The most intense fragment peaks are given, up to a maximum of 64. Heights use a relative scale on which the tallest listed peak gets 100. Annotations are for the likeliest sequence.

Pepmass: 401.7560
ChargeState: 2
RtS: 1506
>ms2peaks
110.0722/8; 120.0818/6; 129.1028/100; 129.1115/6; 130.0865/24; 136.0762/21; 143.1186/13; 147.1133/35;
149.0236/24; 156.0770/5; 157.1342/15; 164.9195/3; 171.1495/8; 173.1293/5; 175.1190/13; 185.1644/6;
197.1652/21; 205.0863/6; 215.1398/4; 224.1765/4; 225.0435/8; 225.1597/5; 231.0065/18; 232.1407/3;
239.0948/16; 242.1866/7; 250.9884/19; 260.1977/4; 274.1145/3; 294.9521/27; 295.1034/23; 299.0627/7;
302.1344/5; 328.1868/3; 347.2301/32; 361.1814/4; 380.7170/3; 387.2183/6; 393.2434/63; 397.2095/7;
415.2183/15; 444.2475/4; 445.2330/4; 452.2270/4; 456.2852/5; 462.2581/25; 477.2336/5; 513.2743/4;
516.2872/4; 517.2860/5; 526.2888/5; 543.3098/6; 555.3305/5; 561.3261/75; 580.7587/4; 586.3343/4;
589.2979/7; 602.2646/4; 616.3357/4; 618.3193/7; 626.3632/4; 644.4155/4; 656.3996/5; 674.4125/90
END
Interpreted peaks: 129.1028 = y1-H2O; 130.0865 = y1-NH3; 147.1133 = y1; 224.1765 = b2-H2O; 225.1597 = b2-NH3; 242.1866 = b2; 260.1977 = y2; 302.1344 = int. VDS; 328.1868 = int. LVD; 347.2301 = y3; 393.2434 = prec-NH3 2+; 415.2183 = int. LVDS; 444.2475 = y4-H2O; 445.2330 = y4-NH3; 456.2852 = b4; 462.2581 = y4; 526.2888 = b5-NH3; 543.3098 = b5; 561.3261 = y5; 656.3996 = b6; 674.4125 = y6
Possible identities:
1) KLVDSLK: 0.99
Molecular formula: C36H67N9O11
Theoretical neutral mass: 801.4960 Da
Precursor mass error: +1.8 ppm
Intensity explained: 58%
Cleavages seen: 6 of 6
Source protein: E3 ubiquitin-protein ligase TRIM31 (TRIM31, Q9BZY9)
Position in protein: 230-236
Protein's organism: Homo sapiens
Residues the ladder does not order: none

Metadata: The sample analysed here came from Homo sapiens. The proteins had been digested by trypsin. Which fragmentation method? HCD.